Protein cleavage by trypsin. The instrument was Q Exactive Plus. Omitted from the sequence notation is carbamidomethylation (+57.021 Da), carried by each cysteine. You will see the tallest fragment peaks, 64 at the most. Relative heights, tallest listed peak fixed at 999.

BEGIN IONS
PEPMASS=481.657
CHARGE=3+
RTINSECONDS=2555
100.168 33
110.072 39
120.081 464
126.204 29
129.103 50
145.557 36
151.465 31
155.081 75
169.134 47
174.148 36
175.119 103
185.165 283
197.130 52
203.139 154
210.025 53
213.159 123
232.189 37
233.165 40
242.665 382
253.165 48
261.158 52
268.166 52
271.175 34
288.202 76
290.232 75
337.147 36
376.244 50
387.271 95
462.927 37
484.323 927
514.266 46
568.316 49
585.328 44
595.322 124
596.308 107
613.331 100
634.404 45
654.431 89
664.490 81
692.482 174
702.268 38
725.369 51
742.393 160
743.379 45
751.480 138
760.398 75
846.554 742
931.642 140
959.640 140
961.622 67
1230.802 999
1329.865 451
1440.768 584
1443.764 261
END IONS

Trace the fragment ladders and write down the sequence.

Charge 3+ and m/z 481.657 put the neutral mass of the precursor at 1441.949 Da.

From a start of water plus a proton (19.018), the y ions read from the C-terminal end:
y1 175.119: +156.101 = R
y2 288.202: +113.083 = L/I
y3 387.271: +99.069 = V
y4 484.323: +97.052 = P
y6 654.431: +170.108 = perhaps A + V, or G + L/I (order unknown)
y7 751.480: +97.049 = P
y9 961.622: +210.142 = perhaps L/I + P (order unknown)
y11 1230.802: +269.180 = perhaps L/I + R (order unknown)
y12 1329.865: +99.063 = V
Gap between the last y ion and the whole peptide (MH+): 113.09 = L/I

b fragments, read from the N-terminus, starting with one proton (1.007):
b2 213.159: +212.152 = perhaps L/I + V (order unknown)
b(n) 692.482: +479.323 = residues left unassigned
b(n) 846.554: +154.072 = perhaps G + P (order unknown)
b(n) 959.640: +113.086 = L/I

Between the cleavages of b 846.554 and y 654.431, by the precursor mass: 57.02 = G

From these steps alone: LV{269.180}{210.142}PGLPVLR. L is written for L/I.

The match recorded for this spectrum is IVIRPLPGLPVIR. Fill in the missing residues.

269.180 = IR (calculated 269.185)
210.142 = PL (calculated 210.137)
Whole peptide: calculated 1441.950 Da, measured 1441.949.

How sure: high
Explained peaks:
int PG	155.08
int PV-CO	169.13
y1	175.12
a2	185.17
int PV	197.13
b2	213.16
b4-NH3++	233.17
y4++	242.67
int LPG	268.17
y2-NH3	271.18
y2	288.20
y7++	376.24
y3	387.27
y4	484.32
y6	654.43
a6	664.49
b6	692.48
y7	751.48
b8	846.55
a9	931.64
b9	959.64
y9	961.62
y11	1230.80
y12	1329.87